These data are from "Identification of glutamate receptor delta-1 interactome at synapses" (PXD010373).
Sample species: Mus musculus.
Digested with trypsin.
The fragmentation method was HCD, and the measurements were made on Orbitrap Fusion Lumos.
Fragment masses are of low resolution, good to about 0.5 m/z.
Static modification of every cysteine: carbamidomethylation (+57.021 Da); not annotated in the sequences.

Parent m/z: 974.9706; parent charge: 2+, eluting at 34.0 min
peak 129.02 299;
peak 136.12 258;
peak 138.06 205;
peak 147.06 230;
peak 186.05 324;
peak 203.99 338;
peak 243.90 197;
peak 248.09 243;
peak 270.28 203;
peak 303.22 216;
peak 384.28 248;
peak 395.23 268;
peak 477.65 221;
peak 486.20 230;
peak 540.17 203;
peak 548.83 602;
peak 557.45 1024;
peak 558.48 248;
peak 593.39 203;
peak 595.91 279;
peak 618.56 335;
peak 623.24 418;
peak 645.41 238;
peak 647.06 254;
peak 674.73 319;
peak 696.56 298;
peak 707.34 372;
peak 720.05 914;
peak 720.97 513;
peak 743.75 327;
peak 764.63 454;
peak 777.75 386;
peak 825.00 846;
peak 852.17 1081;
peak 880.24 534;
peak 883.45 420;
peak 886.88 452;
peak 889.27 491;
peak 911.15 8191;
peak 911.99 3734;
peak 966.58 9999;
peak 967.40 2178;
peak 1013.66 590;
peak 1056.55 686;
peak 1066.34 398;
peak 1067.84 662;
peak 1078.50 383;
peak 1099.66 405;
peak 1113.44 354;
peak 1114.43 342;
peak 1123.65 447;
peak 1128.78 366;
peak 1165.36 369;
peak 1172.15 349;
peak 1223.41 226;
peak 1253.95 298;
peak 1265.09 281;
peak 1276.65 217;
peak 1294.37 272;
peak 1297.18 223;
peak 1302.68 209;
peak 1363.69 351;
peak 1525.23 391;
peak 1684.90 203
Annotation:
147.06 y(1)
248.09 y(2)
395.23 y(3)
384.28 b(3)
883.45 b(7)
1113.44 b(9)
557.45 b(9)++
1684.90 b(13)-NH3
1363.69 a(11)
136.12 immonium Y
Proposed peptides:
  RRANQQETEMFYFTK (prob. 99%)
Error: +0.3 ppm | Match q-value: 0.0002 | Source protein: SLIT-ROBO Rho GTPase-activating protein 3 (Srgap3, Q812A2) | Protein positions: 428-442 | Species: Mus musculus | Residues whose order the peaks leave open: R1-A3, N4-E7, T8-E9, M10-Y12